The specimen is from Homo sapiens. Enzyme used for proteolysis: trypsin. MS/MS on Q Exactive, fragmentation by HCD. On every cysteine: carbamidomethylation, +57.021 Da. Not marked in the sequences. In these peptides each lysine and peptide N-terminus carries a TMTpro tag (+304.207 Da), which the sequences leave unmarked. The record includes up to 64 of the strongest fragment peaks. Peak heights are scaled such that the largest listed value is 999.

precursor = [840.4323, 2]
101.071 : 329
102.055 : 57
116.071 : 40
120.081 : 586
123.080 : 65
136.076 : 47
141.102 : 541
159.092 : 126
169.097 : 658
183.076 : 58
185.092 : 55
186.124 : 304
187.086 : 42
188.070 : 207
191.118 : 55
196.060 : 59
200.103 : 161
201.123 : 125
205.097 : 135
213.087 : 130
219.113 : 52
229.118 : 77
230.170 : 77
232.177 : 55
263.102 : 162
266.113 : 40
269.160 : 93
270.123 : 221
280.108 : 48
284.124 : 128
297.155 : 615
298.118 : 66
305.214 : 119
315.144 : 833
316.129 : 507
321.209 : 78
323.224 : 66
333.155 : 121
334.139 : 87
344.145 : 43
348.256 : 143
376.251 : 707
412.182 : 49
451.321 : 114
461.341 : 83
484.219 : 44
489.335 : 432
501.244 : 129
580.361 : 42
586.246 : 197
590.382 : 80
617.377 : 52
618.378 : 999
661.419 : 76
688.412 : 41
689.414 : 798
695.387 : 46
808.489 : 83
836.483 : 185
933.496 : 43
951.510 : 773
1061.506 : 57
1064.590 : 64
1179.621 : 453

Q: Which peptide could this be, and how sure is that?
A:
* ALEAFDLDPAQW	99%

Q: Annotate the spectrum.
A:
101.071 imm Q
102.055 imm E
120.081 imm F
141.102 PA-CO internal
159.092 imm W
169.097 PA internal
185.092 DP-CO internal
187.086 y1-H2O
191.118 AF-CO internal
200.103 AQ internal
201.123 DL-CO internal
205.097 y1
213.087 DP internal
219.113 AF internal
229.118 DL internal
263.102 FD internal
284.124 DPA internal
297.155 PAQ internal
305.214 tag ion
315.144 y2-H2O
316.129 y2-NH3
333.155 y2
334.139 AFD internal
344.145 DLD internal
348.256 a1
376.251 b1
412.182 DPAQ internal
461.341 a2
484.219 y4-NH3
489.335 b2
501.244 y4
590.382 a3
618.378 b3
661.419 a4
689.414 b4
808.489 a5
836.483 b5
933.496 b6-H2O
951.510 b6
1064.590 b7
1179.621 b8

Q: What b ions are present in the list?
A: b1, b2, b3, b4, b5, b6, b7 and b8.